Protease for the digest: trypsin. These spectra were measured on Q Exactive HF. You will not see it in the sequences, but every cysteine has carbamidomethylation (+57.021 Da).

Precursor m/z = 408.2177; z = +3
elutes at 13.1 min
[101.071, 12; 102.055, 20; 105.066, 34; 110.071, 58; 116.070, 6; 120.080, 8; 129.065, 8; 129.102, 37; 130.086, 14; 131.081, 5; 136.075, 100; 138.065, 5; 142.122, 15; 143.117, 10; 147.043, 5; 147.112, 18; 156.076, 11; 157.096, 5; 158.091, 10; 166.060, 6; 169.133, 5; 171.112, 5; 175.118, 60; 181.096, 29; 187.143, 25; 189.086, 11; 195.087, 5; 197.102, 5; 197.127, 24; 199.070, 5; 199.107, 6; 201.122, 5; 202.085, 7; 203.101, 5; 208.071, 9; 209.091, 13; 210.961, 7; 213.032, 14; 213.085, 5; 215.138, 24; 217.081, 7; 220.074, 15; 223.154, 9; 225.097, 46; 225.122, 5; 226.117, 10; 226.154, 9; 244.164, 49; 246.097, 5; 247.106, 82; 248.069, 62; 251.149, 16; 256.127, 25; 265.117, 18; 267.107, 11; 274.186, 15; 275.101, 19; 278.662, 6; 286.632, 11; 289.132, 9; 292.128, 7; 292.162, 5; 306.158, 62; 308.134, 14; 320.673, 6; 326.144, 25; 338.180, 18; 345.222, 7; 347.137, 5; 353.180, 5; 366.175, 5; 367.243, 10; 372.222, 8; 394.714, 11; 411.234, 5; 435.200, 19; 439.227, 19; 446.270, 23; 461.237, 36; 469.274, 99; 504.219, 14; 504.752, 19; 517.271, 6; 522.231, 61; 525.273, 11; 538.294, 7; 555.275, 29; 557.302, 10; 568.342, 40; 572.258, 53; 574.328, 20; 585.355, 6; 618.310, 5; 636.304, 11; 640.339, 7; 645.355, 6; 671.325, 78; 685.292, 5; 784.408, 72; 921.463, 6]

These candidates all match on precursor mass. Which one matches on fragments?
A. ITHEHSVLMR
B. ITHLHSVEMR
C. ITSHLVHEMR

Candidate C. The matched b and y ions number 6 for A, 6 for B and 13 for C.

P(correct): 99%
Assigned peaks: [(175.118, "y1"), (306.158, "y2"), (435.200, "y3"), (572.258, "y4"), (286.632, "y4++"), (671.325, "y5"), (784.408, "y6"), (921.463, "y7"), (461.237, "y7++"), (504.752, "y8++"), (555.275, "y9++"), (215.138, "b2"), (439.227, "b4"), (158.091, "y1-NH3"), (289.132, "y2-NH3"), (197.127, "b2-H2O"), (187.143, "a2"), (411.234, "a4"), (308.134, "internal-TSH-H2O"), (326.144, "internal-TSH"), (338.180, "internal-SHL"), (366.175, "internal-VHE"), (102.055, "immonium E"), (110.071, "immonium H")]